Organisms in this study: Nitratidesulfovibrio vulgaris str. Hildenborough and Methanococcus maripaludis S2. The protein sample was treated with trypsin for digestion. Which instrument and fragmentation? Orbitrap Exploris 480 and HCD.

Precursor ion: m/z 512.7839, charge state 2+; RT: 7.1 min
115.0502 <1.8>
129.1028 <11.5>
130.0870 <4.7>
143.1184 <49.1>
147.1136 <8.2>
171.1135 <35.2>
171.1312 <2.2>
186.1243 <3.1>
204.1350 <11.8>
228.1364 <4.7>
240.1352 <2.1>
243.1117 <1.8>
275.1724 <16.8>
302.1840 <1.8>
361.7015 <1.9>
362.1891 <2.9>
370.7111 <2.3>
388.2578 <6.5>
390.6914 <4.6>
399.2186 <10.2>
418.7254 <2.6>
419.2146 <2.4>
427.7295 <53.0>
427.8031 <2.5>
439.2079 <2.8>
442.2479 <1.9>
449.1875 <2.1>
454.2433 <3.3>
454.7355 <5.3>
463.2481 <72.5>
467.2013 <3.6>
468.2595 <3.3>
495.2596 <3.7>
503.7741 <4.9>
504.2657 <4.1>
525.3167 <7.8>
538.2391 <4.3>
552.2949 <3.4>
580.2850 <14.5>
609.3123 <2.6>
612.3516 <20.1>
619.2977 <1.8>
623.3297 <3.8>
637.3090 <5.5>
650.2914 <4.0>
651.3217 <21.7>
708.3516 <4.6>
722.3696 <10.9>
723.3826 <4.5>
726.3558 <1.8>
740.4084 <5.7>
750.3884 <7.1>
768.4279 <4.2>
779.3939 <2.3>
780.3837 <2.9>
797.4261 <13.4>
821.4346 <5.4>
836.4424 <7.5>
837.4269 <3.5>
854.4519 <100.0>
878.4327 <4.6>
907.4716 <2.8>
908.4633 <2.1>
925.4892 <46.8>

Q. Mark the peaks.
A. 147.11 y1, 204.14 y2, 275.17 y3, 388.26 y4, 525.32 y5, 612.35 y6, 740.41 y7, 370.71 y7++, 797.43 y8, 399.22 y8++, 854.45 y9, 427.73 y9++, 925.49 y10, 463.25 y10++, 171.11 b2, 228.14 b3, 637.31 b7, 750.39 b8, 821.43 b9, 129.10 y1-H2O, 130.09 y1-NH3, 186.12 y2-H2O, 723.38 y7-NH3, 361.70 y7-H2O++, 836.44 y9-H2O, 837.43 y9-NH3, 418.73 y9-H2O++, 419.21 y9-NH3++, 907.47 y10-H2O, 908.46 y10-NH3, 454.24 y10-H2O++, 454.74 y10-NH3++, 619.30 b7-H2O, 143.12 a2, 609.31 a7, 503.77 prec-H2O++, 504.27 prec-NH3++, 115.05 GG internal, 243.11 GGQ internal

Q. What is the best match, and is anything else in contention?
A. VAGGQSHLAGK
Match confidence: 0.99
Other contenders: none close

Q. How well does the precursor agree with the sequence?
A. Theoretical m/z = 512.7803, thus error = +6.9 ppm.

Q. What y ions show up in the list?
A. y1, y2, y3, y4, y5, y6, y7, y8, y9 and y10.